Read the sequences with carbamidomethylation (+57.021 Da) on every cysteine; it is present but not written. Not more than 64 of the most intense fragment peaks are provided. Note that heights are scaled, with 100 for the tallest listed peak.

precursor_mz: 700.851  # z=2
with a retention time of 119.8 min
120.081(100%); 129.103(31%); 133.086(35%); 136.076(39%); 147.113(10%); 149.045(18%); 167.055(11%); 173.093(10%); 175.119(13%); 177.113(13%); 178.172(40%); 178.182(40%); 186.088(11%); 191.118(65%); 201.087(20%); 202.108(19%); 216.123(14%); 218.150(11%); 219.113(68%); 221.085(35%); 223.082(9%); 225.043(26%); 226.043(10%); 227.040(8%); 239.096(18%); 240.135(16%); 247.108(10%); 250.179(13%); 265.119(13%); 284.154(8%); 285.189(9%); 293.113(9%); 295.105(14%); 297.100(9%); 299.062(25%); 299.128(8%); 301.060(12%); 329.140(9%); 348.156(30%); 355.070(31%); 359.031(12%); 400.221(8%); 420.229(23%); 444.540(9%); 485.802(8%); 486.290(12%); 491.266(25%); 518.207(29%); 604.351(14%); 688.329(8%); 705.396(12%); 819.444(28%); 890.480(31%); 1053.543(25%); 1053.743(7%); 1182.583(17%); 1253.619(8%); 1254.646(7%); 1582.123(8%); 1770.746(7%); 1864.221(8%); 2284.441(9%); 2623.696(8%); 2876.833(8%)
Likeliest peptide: FAEYANTLAAMAK - very strong
Modified residues: none
Molecular formula: C63H97N15O19S
Bonds covered: 11 of 12
Observed mass: 1399.687 Da
Order not shown by the fragments: A10-M11
Peak annotations: {"147.113": "y1 +K", "218.150": "y2 +A", "420.229": "y4 +AM", "491.266": "y5 +A", "604.351": "y6 +L", "705.396": "y7 +T", "819.444": "y8 +N", "890.480": "y9 +A", "1053.543": "y10 +Y", "1182.583": "y11 +E", "1253.619": "y12 +A", "219.113": "b2 +FA", "348.156": "b3 +E", "129.103": "y1-H2O", "191.118": "a2", "173.093": "int(AE-CO)", "186.088": "int(AN)", "201.087": "int(AE)", "265.119": "int(EY-CO)", "293.113": "int(EY)", "400.221": "int(ANTL)", "120.081": "immonium F", "136.076": "immonium Y"}

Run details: Protease used: trypsin. The spectra come from Orbitrap Fusion Lumos, and fragmentation was by HCD.